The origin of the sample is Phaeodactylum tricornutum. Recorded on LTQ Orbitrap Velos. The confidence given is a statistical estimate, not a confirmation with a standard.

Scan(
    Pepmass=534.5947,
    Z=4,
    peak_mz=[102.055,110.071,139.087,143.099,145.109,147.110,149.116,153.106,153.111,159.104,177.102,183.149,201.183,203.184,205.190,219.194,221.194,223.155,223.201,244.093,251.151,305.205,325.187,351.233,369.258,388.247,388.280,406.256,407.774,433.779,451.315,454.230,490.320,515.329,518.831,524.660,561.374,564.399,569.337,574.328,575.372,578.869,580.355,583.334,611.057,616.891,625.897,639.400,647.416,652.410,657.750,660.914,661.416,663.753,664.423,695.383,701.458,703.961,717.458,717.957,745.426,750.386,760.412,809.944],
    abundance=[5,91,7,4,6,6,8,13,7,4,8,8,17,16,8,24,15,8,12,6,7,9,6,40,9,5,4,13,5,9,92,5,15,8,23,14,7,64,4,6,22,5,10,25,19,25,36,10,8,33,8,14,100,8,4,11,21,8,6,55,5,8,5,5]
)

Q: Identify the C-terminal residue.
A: That is lysine (K).

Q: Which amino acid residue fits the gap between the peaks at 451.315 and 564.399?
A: Measured gap 113.084 versus residue mass 113.084: a match to leucine or isoleucine (L/I).

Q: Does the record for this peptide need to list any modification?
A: Yes, this peptide has an iTRAQ 8-plex tag on the N-terminus, an iTRAQ 8-plex tag on K1 and an iTRAQ 8-plex tag on K11.

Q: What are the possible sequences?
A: {"(+304.21)-K(+304.21)ELGITALHIK(+304.21)": 0.99}

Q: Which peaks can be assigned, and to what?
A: 661.42 b7++; 451.32 y1; 110.07 immonium H; 564.40 y2; 717.96 b8++; 351.23 y3++; 625.90 b6++; 652.41 b7-H2O++; 616.89 b6-H2O++; 518.83 b4++; 575.37 b5++; 701.46 y3; 490.32 b3++; 524.66 b9+++; 369.26 b1++; 433.78 b2++; 305.21 cleaved tag; 223.16 internal-LH-CO; 251.15 internal-LH; 102.06 immonium E; 578.87 y8++; 407.77 y4++

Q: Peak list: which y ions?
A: y1, y2, y3, y4 and y8.